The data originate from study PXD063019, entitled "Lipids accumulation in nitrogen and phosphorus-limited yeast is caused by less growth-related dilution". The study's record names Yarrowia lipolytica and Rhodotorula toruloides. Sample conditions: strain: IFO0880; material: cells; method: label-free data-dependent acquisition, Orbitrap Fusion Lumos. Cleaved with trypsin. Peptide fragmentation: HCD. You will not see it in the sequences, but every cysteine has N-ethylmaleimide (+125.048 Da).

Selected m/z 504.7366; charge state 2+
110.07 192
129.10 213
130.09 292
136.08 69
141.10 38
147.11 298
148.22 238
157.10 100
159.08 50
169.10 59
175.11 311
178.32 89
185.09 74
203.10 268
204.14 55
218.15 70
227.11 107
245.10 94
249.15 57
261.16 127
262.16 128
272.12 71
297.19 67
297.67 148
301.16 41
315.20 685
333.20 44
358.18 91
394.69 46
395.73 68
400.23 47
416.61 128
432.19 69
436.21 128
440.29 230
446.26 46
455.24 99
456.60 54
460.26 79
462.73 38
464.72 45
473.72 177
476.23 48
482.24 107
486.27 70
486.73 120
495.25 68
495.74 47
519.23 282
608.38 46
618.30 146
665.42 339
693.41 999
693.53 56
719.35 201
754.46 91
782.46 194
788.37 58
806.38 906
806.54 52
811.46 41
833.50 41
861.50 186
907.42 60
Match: TTSTVSCGK
Chance of being right: 0.99
Modified residues: only the fixed ones; Chemical formula: C40H69N11O17S; Error: -0.7 ppm; Cleavages seen: 8 of 8; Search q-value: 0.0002; Protein's organism: Rhodotorula toruloides
Ion assignments:
110.07 192 ?
129.10 213 y1-H2O
130.09 292 y1-NH3
136.08 69 ?
141.10 38 ?
147.11 298 y1
148.22 238 ?
157.10 100 ?
159.08 50 ?
169.10 59 ?
175.11 311 a2
178.32 89 ?
185.09 74 b2-H2O
203.10 268 b2
204.14 55 y2
218.15 70 ?
227.11 107 ?
245.10 94 ?
249.15 57 ?
261.16 127 ?
262.16 128 ?
272.12 71 b3-H2O
297.19 67 ?
297.67 148 ?
301.16 41 ?
315.20 685 ?
333.20 44 ?
358.18 91 ?
394.69 46 y7-H2O 2+
395.73 68 ?
400.23 47 ?
416.61 128 ?
432.19 69 y3
436.21 128 ?
440.29 230 ?
446.26 46 ?
455.24 99 ?
456.60 54 ?
460.26 79 ?
462.73 38 ?
464.72 45 ?
473.72 177 ?
476.23 48 ?
482.24 107 ?
486.27 70 ?
486.73 120 ?
495.25 68 ?
495.74 47 prec-H2O 2+
519.23 282 y4
608.38 46 ?
618.30 146 y5
665.42 339 ?
693.41 999 ?
693.53 56 ?
719.35 201 y6
754.46 91 ?
782.46 194 ?
788.37 58 y7-H2O
806.38 906 y7
806.54 52 ?
811.46 41 ?
833.50 41 ?
861.50 186 ?
907.42 60 y8